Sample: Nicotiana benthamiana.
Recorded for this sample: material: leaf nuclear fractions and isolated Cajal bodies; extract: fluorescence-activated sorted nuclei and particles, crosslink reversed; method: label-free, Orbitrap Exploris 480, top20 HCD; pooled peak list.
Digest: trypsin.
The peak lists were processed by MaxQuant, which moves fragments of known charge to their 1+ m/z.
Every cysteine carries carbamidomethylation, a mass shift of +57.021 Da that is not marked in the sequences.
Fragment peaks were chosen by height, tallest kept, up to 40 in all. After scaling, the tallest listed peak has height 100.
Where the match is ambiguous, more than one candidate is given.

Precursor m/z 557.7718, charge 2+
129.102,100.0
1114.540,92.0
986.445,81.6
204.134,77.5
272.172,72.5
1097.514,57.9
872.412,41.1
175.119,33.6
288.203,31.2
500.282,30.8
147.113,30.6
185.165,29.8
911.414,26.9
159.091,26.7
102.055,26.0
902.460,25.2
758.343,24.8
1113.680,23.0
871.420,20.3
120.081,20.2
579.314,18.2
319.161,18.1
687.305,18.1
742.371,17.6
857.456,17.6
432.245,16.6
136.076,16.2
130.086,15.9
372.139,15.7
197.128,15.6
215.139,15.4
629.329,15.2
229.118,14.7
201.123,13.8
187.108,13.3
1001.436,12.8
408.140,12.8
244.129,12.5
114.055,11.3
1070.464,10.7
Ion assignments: 147.113 is y1 +K | 204.134 is y2 +G | 319.161 is y3 +D | 432.245 is y4 +L | 579.314 is y5 +F | 742.371 is y6 +Y | 871.420 is y7 +E | 986.445 is y8 +D | 244.129 is b2 +KD | 911.414 is b7 | 129.102 is y1-H2O | 130.086 is y1-NH3 | 187.108 is y2-NH3 | 1114.540 is p | 408.140 is internal-DEY | 102.055 is immonium E | 120.081 is immonium F | 136.076 is immonium Y
Best match: KDEYFLDGK [99%]
Mods: none; Molecular formula: C51H75N11O17; Mass error: -4.7 ppm; Explained intensity: 52%; Observed mass: 1113.529 Da; Stretches of unproven order: none